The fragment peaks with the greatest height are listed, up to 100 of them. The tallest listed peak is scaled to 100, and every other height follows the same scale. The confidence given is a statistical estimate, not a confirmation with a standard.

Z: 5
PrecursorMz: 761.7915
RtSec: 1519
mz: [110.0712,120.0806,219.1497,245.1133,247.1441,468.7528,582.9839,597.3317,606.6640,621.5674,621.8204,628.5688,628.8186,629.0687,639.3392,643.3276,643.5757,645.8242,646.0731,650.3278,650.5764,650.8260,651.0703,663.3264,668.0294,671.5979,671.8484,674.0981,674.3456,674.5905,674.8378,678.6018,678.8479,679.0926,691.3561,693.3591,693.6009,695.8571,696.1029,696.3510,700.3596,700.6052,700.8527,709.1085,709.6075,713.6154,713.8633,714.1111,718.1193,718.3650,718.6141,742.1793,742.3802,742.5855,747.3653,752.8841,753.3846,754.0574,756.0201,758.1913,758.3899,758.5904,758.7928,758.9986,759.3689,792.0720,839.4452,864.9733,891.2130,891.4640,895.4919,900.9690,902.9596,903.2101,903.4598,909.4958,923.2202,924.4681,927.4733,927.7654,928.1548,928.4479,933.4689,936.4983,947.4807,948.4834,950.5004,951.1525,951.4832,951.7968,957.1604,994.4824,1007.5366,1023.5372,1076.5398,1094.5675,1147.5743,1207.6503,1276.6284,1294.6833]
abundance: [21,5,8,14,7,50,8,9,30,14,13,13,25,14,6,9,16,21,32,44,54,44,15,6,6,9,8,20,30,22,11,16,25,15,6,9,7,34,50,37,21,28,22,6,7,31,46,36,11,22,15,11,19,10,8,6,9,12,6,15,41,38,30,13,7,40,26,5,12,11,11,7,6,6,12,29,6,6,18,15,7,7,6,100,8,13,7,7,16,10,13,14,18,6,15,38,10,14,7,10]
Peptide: VPSVSRPDRPRPAFPSAPSGAEDHSLSAPPLRPMPE
ID confidence: 90%
Also possible: n/a
PTMs: none
Formula: C166H262N50O51S
Calculated monoisotopic mass: 3803.9166 Da
Mass error: +1.2 ppm
Matched intensity: 32%
Backbone bonds with an ion: 11 of 35
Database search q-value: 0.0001
Species: Akkermansia muciniphila
Measured neutral mass: 3803.921 Da
What each peak is:
- 110.0712: immonium H
- 120.0806: immonium F
- 245.1133: y2+
- 468.7528: y8++
- 582.9839: b16+++
- 606.6640: b17+++
- 663.3264: y19+++
- 668.0294: b19+++
- 758.1913: precursor-H2O^5
- 758.3899: precursor-NH3^5
- 758.5904: precursor-NH3^5 M+1
- 758.7928: precursor-NH3^5 M+2
- 758.9986: precursor-NH3^5 M+3
- 792.0720: b23+++
- 839.4452: y7+
- 864.9733: b16-H2O++
- 909.4958: b17++
- 933.4689: b27+++
- 936.4983: y8+
- 994.4824: y19++
- 1007.5366: y9+
- 1094.5675: y10+
- 1207.6503: y11+
- 1294.6833: y12+

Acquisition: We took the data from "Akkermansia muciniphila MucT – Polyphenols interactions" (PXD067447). The sample under study is from Akkermansia muciniphila ATCC BAA-835. Conditions of this sample: strain: MucT (ATCC BAA-835); material: cells; medium: basal medium; treatment: vehicle control; time: 21 h. Protein digestion was performed with trypsin. Mass spectrometer Orbitrap Exploris 480, fragmentation HCD.